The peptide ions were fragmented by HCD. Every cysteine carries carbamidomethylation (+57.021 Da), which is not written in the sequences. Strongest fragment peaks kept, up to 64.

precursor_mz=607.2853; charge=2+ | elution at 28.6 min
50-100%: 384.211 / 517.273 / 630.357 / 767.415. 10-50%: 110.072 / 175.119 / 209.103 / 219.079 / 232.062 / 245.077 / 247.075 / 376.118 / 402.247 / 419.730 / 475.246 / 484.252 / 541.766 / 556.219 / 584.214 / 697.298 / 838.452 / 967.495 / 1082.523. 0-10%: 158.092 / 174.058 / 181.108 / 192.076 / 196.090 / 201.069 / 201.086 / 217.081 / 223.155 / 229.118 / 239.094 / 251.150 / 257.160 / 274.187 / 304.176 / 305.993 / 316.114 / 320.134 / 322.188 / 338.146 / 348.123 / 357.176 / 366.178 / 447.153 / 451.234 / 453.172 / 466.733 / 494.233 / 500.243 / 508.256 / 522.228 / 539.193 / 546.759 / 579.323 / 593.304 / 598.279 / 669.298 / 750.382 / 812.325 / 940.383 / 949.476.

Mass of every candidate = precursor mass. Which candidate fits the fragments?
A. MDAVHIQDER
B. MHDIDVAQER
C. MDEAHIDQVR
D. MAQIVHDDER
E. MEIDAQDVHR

Candidate C. b and y ion matches: 6 for A, 3 for B, 20 for C, 3 for D and 3 for E.

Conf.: 99%
Peak labels:
110.072 → immonium H
158.092 → y1-NH3
175.119 → y1
181.108 → int AH-CO
201.086 → int EA
209.103 → int AH
217.081 → int DE-CO
219.079 → a2
223.155 → int HI-CO
229.118 → int ID
245.077 → int DE
247.075 → b2
251.150 → int HI
257.160 → y2-NH3
274.187 → y2
316.114 → int DEA
320.134 → int EAH-H2O
322.188 → int AHI
338.146 → int EAH
348.123 → a3
357.176 → int IDQ
366.178 → int HID
376.118 → b3
384.211 → y6++
402.247 → y3
419.730 → y7++
447.153 → b4
453.172 → int DEAH
475.246 → y8-H2O++
484.252 → y8++
494.233 → int HIDQ
500.243 → y4-NH3
517.273 → y4
541.766 → y9++
556.219 → a5
584.214 → b5
598.279 → precursor-H2O++
630.357 → y5
669.298 → a6
697.298 → b6
767.415 → y6
812.325 → b7
838.452 → y7
940.383 → b8
967.495 → y8
1082.523 → y9